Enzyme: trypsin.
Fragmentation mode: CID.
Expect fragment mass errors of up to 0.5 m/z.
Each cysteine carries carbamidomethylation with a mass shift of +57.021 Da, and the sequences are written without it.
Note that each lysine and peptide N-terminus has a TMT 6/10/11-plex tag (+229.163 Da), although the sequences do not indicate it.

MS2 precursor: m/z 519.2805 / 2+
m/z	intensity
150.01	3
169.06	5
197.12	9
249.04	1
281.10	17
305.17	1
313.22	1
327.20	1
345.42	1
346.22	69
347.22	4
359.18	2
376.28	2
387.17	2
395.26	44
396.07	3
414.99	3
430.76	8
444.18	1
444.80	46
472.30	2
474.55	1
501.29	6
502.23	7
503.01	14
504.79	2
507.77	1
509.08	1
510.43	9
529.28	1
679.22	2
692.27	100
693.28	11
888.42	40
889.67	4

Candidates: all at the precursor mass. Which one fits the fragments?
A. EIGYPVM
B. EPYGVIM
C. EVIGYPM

Best fit: A

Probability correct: 99%
Matched peaks: y(1)+ = 150.01, y(2)+ = 249.04, y(3)+ = 346.22, b(1)+ = 359.18, b(2)+ = 472.30, a(3)+ = 501.29, p-H2O++ = 510.43, b(3)+ = 529.28, b(4)+ = 692.27, b(4)+ 13C = 693.28, b(6)+ = 888.42